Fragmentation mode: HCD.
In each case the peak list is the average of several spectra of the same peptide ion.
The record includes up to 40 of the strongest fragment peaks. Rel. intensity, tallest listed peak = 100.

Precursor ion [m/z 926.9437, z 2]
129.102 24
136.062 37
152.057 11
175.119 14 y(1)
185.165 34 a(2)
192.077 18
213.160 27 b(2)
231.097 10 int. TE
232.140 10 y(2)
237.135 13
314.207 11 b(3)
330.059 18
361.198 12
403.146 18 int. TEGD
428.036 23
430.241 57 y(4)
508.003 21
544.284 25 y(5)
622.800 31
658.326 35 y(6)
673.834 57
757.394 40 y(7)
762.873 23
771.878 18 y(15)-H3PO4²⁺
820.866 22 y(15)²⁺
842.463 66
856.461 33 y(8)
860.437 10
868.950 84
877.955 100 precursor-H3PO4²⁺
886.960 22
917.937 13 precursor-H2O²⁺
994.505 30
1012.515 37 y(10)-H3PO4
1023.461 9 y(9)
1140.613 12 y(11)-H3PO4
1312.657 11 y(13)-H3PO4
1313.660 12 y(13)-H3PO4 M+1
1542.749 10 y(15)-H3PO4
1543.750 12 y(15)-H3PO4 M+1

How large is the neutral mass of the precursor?
With 1.00728 as the proton mass, (m/z − 1.00728) × 2 = 1851.873 Da.

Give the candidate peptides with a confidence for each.
1. IVTEGDKSS[+79.9663]VVNNPTGR (good)
2. IVTEGDKS[+79.9663]SVVNNPTGR (speculative)
Same sequence; the site is what is uncertain.

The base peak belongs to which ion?
It is precursor-H3PO4²⁺ at m/z 877.955: the whole peptide after loss of phosphoric acid.

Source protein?
Stationary-phase-induced ribosome-associated protein (sra, P68191), residues 23 to 39.